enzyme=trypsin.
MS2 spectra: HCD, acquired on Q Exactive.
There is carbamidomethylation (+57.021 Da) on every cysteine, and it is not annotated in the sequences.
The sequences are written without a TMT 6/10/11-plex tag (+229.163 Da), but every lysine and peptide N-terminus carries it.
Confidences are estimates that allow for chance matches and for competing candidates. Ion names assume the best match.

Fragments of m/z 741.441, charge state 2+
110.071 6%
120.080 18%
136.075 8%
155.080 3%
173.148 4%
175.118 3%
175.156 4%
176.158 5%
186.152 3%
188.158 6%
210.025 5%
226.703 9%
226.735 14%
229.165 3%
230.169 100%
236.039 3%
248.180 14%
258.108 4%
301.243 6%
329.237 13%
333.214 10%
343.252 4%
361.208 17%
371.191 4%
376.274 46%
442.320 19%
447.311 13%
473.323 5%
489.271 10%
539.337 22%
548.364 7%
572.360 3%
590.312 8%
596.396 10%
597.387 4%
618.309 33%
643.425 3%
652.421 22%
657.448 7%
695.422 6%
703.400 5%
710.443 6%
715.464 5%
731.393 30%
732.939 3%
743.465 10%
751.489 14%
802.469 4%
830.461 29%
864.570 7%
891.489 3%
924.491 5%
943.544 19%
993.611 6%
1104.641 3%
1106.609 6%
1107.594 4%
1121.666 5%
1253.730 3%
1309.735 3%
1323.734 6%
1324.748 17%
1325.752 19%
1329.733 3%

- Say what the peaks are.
  y_1 +K at 376.274 | y_2 +Y at 539.337 | y_3 +L at 652.421 | y_4 +V at 751.489 | y_5 +L at 864.570 | y_6 +E at 993.611 | y_7 +Q at 1121.666 | b_1 +M at 361.208 | b_2 +Q at 489.271 | b_3 +E at 618.309 | b_4 +L at 731.393 | b_5 +V at 830.461 | b_6 +L at 943.544 | b_7 +Y at 1106.609 | y_7-NH3 at 1104.641 | a_1 at 333.214 | a_3 at 590.312 | a_4 at 703.400 | a_5 at 802.469 | internal QE at 258.108 | internal QEL at 371.191 | imm Y at 136.075 | cleaved tag at 230.169 | b_7 isotope at 1107.594

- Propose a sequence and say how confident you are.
  MQELVLYK
ID confidence: almost certain, 99%

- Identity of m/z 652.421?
  At m/z 652.421: y_3, corresponding to the last 3 residues (LYK), charge 1+.

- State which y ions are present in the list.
  y1, y2, y3, y4, y5, y6 and y7.

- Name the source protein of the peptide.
  Calcium-binding EF hand family protein (AN1_LOCUS2300, A0A654ECX6), residues 659 to 666; number of other genes with the same peptide: 4.

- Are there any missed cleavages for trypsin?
  Zero missed sites.